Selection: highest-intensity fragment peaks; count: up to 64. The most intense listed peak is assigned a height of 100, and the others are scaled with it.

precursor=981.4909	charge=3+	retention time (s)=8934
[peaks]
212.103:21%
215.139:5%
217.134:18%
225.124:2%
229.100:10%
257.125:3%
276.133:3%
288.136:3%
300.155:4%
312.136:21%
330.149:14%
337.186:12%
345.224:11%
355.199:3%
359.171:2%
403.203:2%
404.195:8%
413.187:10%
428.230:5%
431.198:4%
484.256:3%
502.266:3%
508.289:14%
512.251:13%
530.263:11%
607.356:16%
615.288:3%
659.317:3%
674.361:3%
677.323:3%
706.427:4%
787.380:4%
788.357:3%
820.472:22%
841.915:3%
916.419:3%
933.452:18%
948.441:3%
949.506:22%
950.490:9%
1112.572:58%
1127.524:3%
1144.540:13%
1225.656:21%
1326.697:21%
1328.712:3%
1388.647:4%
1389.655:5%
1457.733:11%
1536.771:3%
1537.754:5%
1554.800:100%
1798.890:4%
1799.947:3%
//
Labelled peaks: y3+ at 345.224, y4+ at 508.289, y5+ at 607.356, y6+ at 706.427, y7+ at 820.472, y8+ at 949.506, y9+ at 1112.572, y10+ at 1225.656, y11+ at 1326.697, y12+ at 1457.733, y13+ at 1554.800, y15+ at 1798.890, b3+ at 300.155, b4+ at 431.198, b5+ at 530.263, b6+ at 677.323, b8+ at 933.452, b10+ at 1144.540, b12+ at 1388.647, y13-H2O+ at 1536.771, y13-NH3+ at 1537.754, b2-H2O+ at 225.124, b4-H2O+ at 413.187, b5-H2O+ at 512.251, b6-H2O+ at 659.317, b7-H2O+ at 787.380, b7-NH3+ at 788.357, b8-NH3+ at 916.419, b10-NH3+ at 1127.524, a2+ at 215.139, a4+ at 403.203, a5+ at 502.266, int PN at 212.103, int PM at 229.100, int QQ at 257.125, int FQ at 276.133, int GMV at 288.136, int PMT-H2O at 312.136, int PMT at 330.149, int NPF at 359.171, int FQQ at 404.195, b12+ 13C at 1389.655
Hits:
1. EIGMVFQQPNPFPMTIYENVVYGLR	99%
Mods: none | Formula: C136H204N32O37S2 | Calculated mass: 2941.4507 Da | Precursor error: +0.1 ppm | Bonds covered: 17 of 24 | Species: Streptococcus mutans | Observed mass: 2941.451 Da | Order not shown by the fragments: E1-G3, P9-N10, P11-F12, G23-R25

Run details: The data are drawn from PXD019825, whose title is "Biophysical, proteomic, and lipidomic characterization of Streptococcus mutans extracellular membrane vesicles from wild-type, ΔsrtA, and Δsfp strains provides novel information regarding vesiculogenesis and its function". The origin of the sample is Streptococcus mutans serotype C. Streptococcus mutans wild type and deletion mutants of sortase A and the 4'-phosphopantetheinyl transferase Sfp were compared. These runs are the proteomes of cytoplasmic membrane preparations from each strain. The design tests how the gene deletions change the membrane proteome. Protein digestion was performed with trypsin. MS/MS acquired on Q Exactive HF.